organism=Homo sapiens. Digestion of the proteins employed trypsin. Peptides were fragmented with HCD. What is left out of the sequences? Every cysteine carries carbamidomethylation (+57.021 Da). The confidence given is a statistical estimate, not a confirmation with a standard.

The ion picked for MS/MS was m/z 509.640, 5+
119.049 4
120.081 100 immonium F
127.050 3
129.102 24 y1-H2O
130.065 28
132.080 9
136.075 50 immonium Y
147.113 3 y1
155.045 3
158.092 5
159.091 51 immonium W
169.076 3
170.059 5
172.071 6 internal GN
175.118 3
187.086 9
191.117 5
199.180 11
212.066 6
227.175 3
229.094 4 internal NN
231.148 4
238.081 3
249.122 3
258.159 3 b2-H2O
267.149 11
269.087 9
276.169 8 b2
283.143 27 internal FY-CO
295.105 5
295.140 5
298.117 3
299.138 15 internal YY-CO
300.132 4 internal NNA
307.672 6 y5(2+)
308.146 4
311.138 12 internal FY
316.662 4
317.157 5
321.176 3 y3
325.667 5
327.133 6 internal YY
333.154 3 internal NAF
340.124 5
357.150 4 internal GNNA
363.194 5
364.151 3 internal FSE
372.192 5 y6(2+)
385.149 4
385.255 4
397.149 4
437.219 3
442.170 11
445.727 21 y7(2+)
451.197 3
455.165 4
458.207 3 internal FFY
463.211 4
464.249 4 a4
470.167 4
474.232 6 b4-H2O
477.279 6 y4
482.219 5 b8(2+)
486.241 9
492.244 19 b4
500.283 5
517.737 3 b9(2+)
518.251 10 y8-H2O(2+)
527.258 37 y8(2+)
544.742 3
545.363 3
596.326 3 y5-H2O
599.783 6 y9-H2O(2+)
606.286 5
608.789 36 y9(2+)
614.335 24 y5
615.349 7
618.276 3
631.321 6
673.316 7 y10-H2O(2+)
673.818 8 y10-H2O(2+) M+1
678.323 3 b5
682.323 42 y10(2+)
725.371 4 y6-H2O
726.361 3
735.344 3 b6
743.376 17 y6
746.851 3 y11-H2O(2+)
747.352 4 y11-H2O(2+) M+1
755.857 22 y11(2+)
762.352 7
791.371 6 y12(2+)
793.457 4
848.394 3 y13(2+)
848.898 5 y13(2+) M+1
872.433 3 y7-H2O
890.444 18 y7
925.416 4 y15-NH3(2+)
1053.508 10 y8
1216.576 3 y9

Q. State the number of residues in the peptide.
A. 20 residues long.

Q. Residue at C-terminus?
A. Lysine (K).

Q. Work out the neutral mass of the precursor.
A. A neutral mass of 2543.164 Da follows from (m/z − 1.00728) × 5.

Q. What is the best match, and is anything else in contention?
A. KFSEWGNNAFFYYFEHRSSK (confidence 0.99)

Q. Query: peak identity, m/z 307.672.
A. For m/z 307.672, the assignment is y5(2+): the last 5 residues (HRSSK), charge 2+.

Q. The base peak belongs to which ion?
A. It is immonium F at m/z 120.081: the immonium ion of phenylalanine.

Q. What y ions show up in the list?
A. y1, y3, y4, y5, y6, y7, y8, y9, y10, y11, y12 and y13.